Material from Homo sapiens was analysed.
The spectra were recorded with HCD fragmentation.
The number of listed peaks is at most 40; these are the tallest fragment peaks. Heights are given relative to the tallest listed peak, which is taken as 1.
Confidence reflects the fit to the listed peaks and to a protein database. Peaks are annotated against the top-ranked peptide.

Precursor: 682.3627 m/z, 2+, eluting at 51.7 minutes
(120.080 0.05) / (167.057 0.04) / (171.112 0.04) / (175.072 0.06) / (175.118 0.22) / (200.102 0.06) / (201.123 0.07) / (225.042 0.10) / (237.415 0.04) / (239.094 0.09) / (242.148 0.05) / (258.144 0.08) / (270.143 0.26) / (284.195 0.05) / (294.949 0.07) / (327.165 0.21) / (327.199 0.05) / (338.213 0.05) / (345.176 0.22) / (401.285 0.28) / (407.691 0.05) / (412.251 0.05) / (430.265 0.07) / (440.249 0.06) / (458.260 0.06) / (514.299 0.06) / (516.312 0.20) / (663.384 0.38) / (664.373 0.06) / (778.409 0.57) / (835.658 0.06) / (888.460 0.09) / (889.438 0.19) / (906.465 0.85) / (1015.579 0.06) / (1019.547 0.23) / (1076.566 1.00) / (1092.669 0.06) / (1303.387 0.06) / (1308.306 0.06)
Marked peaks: 175.118 = y1+; 401.285 = y3+; 516.312 = y4+; 663.384 = y5+; 778.409 = y6+; 906.465 = y7+; 1019.547 = y8+; 1076.566 = y9+; 175.072 = b2+; 345.176 = b4+; 458.260 = b5+; 888.460 = y7-H2O+; 889.438 = y7-NH3+; 270.143 = b3-H2O+; 327.165 = b4-H2O+; 440.249 = b5-H2O+; 430.265 = a5+; 171.112 = int(LG); 201.123 = int(SL); 242.148 = int(LQ); 258.144 = int(SLG); 284.195 = int(LGL); 412.251 = int(LGLQ); 120.080 = imm(F)
Proposed peptide: SSLGLQDFDLLR (prob. 99%)
Modified residues: none
Formula: C60H98N16O20
Calculated mass: 1362.7143 Da
Bonds covered: 9 of 11
Protein match: Protein kinase C iota type (PRKCI, P41743)
Taxon: Homo sapiens
Observed mass: 1362.711 Da
Order taken from the database: none